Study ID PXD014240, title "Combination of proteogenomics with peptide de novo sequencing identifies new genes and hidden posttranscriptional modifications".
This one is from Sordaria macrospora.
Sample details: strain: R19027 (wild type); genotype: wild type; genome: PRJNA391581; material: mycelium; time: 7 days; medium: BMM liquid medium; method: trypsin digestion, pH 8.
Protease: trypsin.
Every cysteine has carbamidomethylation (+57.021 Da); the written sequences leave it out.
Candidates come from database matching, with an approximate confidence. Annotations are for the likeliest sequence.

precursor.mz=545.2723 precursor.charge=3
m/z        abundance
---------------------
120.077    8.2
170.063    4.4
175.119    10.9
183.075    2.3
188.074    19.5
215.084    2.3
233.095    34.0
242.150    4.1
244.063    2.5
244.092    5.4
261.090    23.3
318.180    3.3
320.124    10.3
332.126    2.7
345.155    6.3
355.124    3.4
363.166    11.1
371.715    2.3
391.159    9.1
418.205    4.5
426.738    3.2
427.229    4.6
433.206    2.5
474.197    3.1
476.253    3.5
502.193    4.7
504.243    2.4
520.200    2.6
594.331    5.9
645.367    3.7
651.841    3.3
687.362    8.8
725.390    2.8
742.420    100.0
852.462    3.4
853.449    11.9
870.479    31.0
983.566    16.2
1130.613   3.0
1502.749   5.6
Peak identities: y1 175.119, y3 418.205, y5 645.367, y6 742.420, y6++ 371.715, y7 870.479, y8 983.566, y10++ 594.331, y11++ 651.841, y12++ 687.362, y13 1502.749, b2 261.090, b3 332.126, y6-NH3 725.390, y7-H2O 852.462, y7-NH3 853.449, y7-H2O++ 426.738, y7-NH3++ 427.229, a2 233.095, int. IQ 242.150, int. QD 244.092, int. GFI 318.180, int. DGF 320.124, int. ADGF 391.159, int. DGFI 433.206
Rank 1: MEADGFIQPVKQDR - 99%
Modifications: none
Calculated monoisotopic mass: 1632.7930 Da
Precursor mass error: +1.3 ppm
Share of listed intensity explained: 80%
Bonds covered: 10 of 13
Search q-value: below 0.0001
Protein match: ABC transporter domain-containing protein (SMACR_05099, A0A8S8ZWU8)
Protein positions: 362-375
Residues the ladder does not order: G5-F6, V10-K11, Q12-D13